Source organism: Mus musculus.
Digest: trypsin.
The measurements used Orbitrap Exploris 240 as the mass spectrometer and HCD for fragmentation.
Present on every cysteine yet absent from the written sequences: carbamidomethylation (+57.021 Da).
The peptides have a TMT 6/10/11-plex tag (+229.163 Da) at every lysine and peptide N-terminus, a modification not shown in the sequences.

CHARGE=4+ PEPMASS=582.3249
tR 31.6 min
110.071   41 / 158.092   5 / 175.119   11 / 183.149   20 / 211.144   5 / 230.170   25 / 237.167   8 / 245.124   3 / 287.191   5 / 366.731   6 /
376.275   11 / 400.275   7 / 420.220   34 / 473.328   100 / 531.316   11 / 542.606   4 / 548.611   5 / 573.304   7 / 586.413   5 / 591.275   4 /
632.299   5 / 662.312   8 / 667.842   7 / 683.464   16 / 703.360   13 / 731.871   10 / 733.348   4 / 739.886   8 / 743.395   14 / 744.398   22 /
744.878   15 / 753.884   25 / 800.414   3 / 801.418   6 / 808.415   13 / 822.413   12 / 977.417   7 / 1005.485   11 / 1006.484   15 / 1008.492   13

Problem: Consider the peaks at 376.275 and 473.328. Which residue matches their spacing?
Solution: The interval measures 97.053 and matches proline (P), residue mass 97.053.

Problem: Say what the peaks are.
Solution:
- imm H, 110.071
- internal-PL-CO, 183.149
- internal-PL, 211.144
- whole tag, 230.170
- y2++, 237.167
- y1+, 376.275
- y2+, 473.328
- b11+++, 548.611
- y3+, 586.413
- b3+, 591.275
- b4+, 662.312
- b8++, 667.842
- y4+, 683.464
- b9++, 703.360
- b5+, 733.348
- b10-H2O++, 744.878
- b10++, 753.884
- b11++, 822.413
- b7+, 977.417

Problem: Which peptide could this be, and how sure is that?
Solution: NSCAAEDKATHPLPK
Match confidence: very strong